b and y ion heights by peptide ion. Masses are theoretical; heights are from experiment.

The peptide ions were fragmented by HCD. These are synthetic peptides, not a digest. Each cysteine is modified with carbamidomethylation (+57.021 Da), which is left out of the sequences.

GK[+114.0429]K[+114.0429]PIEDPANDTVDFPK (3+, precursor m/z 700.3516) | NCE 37
147.113=21 y1
244.166=100 y2
300.167=17 b2
391.234=38 y3
498.759=2 b7²⁺
506.261=27 y4
542.305=66 b3
552.272=9 y10²⁺
605.329=13 y5
639.357=8 b4
706.377=21 y6
752.441=9 b5
821.404=18 y7
881.484=6 b6
935.447=32 y8
996.511=9 b7
1006.484=18 y9
1103.537=19 y10
1218.564=4 y11

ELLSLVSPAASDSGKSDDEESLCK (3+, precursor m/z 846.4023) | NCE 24
147.113=2 y1
243.134=31 b2
307.143=4 y2
356.218=9 b3
443.250=9 b4
507.260=2 y4
556.334=7 b5
655.403=5 b6
742.435=2 b7
765.345=4 y6
778.823=2 y14²⁺
849.860=2 y16²⁺
880.372=2 y7
898.386=53 y17²⁺
941.902=100 y18²⁺
991.436=91 y19²⁺
1047.978=24 y20²⁺
1091.494=55 y21²⁺
1148.036=23 y22²⁺
1354.579=2 y12
1556.638=1 y14

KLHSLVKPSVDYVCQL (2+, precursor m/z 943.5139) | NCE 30
132.102=3 y1
242.186=10 b2
260.160=32 y2
379.245=33 b3
420.191=100 y3
466.277=12 b4
519.260=10 y4
545.343=4 b10²⁺
579.361=34 b5
602.856=18 b11²⁺
678.430=95 b6
682.323=8 y5
684.388=33 b12²⁺
733.922=42 b13²⁺
806.525=58 b7
813.937=36 b14²⁺
877.967=30 b15²⁺
879.466=5 y15²⁺
1080.503=30 y9
1089.678=11 b10
1204.705=16 b11
1208.598=15 y10
1307.666=5 y11
1367.768=11 b12
1466.837=22 b13
1507.782=4 y13

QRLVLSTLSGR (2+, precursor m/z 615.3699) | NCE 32
175.119=91 y1
232.140=9 y2
267.156=3 y5²⁺
285.167=36 b2
319.172=6 y3
398.251=6 b3
473.290=6 y9²⁺
497.319=6 b4
533.304=6 y5
551.341=9 y10²⁺
610.404=9 b5
620.336=58 y6
697.436=15 b6
733.420=61 y7
798.483=27 b7
832.489=45 y8
911.567=24 b8
945.573=100 y9
998.599=18 b9
1055.621=21 b10

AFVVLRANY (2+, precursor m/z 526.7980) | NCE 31
182.081=6 y1
219.113=79 b2
296.124=2 y2
318.181=27 b3
368.211=1 y6²⁺
417.250=3 b4
417.745=2 y7²⁺
523.262=16 y4
636.346=65 y5
686.435=4 b6
735.415=100 y6
757.472=2 b7
834.483=91 y7
871.515=6 b8
981.552=2 y8